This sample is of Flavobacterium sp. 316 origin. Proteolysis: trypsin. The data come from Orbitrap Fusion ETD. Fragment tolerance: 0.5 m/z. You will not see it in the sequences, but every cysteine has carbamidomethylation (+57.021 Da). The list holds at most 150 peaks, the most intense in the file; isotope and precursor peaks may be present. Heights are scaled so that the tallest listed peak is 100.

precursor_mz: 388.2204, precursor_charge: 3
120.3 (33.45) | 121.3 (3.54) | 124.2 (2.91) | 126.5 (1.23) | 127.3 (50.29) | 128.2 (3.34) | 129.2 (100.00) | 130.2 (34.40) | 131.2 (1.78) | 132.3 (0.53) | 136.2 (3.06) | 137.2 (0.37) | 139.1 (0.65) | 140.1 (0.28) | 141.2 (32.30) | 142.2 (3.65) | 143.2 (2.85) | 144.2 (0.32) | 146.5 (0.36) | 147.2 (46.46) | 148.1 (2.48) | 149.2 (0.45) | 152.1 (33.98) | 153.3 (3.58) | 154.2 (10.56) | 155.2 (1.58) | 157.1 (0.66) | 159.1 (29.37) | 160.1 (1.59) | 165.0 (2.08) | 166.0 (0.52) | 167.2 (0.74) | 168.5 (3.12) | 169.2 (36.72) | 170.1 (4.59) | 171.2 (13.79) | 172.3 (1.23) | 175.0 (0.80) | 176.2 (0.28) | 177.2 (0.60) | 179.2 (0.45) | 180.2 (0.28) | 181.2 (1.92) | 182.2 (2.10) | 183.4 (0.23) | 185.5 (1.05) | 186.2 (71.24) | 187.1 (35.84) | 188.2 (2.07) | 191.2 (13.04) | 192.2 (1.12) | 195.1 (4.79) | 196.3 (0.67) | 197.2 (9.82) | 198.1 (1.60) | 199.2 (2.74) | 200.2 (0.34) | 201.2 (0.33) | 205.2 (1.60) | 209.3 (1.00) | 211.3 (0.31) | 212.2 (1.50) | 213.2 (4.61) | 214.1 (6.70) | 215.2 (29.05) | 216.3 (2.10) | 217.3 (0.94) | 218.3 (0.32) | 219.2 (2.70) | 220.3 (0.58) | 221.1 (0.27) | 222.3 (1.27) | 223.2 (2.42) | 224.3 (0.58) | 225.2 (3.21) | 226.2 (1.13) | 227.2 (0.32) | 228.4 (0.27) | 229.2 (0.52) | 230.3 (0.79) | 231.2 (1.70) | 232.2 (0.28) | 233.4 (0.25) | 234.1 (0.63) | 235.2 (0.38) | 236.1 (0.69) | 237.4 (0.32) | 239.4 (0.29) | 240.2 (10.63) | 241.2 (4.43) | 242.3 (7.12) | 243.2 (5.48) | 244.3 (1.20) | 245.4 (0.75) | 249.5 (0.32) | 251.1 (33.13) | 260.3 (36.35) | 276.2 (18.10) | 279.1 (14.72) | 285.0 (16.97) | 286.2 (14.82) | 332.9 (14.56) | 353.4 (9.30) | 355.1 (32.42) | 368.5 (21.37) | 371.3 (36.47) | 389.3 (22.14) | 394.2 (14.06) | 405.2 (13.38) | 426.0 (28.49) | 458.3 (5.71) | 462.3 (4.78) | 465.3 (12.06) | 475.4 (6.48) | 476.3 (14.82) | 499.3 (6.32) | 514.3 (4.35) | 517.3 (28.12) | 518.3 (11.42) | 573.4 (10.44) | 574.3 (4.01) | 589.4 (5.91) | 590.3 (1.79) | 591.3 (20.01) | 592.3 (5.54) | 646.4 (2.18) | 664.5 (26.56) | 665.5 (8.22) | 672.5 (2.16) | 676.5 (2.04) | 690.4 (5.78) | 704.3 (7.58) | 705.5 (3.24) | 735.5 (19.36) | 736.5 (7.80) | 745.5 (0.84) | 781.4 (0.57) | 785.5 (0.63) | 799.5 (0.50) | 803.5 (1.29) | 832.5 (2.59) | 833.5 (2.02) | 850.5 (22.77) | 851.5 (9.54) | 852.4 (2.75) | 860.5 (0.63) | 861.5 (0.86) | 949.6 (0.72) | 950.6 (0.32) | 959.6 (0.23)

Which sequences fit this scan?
{"NVVDAFKELK": 0.99}

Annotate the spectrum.
120.3 imm F, 129.2 y1-H2O, 147.2 y1, 186.2 a2, 195.1 y3^2, 197.2 b2-NH3, 214.1 b2, 242.3 y2-H2O, 260.3 y2, 332.9 y5^2, 368.5 y6^2, 371.3 y3-H2O, 426.0 y7^2, 475.4 y8^2, 517.3 y4, 518.3 y4 isotope, 664.5 y5, 665.5 y5 isotope, 735.5 y6, 736.5 y6 isotope, 832.5 y7-H2O, 850.5 y7, 851.5 y7 isotope

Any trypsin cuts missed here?
1, after K7.

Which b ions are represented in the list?
b2.

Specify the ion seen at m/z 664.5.
Peak at m/z 664.5, assigned y5: the last 5 residues (FKELK), charge 1+.

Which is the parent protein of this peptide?
chitinase (NU08_0560, A0A444W5N3, Flavobacterium anhuiense), residues 1291 to 1300 (not unique: other genes encoding it, 2).